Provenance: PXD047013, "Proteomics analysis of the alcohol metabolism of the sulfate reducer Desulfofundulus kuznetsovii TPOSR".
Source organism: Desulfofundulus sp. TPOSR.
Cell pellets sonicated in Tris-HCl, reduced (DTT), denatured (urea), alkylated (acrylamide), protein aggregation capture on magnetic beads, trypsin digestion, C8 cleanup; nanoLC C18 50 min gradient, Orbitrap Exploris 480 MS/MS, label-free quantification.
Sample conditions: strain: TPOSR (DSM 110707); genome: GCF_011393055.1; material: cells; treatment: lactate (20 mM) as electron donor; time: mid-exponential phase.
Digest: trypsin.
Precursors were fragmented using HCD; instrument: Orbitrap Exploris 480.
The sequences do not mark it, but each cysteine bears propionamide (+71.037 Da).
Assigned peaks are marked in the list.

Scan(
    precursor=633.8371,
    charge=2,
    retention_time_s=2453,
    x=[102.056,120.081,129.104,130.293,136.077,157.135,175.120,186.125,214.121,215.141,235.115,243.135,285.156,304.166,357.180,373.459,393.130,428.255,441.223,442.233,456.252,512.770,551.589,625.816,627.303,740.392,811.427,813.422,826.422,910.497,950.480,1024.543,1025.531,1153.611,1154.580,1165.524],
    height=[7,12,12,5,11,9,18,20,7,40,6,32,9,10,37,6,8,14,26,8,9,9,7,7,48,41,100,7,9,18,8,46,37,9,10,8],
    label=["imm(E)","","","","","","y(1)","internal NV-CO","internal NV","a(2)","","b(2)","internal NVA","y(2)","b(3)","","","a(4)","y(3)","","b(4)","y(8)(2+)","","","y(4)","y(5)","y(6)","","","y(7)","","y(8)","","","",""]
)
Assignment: LENVALWHER
Match confidence: confident
Modifications: none | Chemical formula: C57H87N17O16 | Error: +6.3 ppm | Explained intensity: 73% | Bonds covered: 8 of 9 | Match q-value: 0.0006